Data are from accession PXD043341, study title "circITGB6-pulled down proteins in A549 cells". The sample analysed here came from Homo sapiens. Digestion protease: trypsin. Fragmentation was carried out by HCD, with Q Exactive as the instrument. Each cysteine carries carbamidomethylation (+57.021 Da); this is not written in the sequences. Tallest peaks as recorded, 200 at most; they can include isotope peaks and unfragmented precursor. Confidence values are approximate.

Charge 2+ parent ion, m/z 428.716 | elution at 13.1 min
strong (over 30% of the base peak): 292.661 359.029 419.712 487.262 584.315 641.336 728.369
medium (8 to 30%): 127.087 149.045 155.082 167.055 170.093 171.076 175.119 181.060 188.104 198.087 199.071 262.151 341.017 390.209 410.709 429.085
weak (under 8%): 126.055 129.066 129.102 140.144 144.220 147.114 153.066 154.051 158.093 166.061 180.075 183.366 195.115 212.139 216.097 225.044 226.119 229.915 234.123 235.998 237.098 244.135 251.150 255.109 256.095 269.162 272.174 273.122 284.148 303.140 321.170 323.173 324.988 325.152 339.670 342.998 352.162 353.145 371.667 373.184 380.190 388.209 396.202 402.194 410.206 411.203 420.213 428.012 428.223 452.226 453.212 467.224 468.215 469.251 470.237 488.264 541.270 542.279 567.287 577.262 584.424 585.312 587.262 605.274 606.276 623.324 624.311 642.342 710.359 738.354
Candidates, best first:
#1 QSGPPQSR [99%]
Modified residues: none
Chemical formula: C34H57N13O13
Calculated monoisotopic mass: 855.4199 Da
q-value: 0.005
Protein's organism: Homo sapiens
Matched peaks: 175.119 y1, 262.151 y2, 390.209 y3, 487.262 y4, 244.135 y4^2, 584.315 y5, 292.661 y5^2, 641.336 y6, 321.170 y6^2, 728.369 y7, 216.097 b2, 273.122 b3, 467.224 b5, 158.093 y1-NH3, 373.184 y3-NH3, 469.251 y4-H2O, 470.237 y4-NH3, 567.287 y5-NH3, 284.148 y5-NH3^2, 623.324 y6-H2O, 624.311 y6-NH3, 710.359 y7-H2O, 198.087 b2-H2O, 199.071 b2-NH3, 255.109 b3-H2O, 256.095 b3-NH3, 352.162 b4-H2O, 353.145 b4-NH3, 188.104 a2, 419.712 prec-H2O^2, 127.087 int GP-CO, 155.082 int GP, 226.119 int PQ, 323.173 int PPQ, 380.190 int GPPQ, 410.206 int PPQS, 420.213 prec-H2O^2 iso1, 488.264 y4 iso1, 585.312 y5 iso1, 642.342 y6 iso1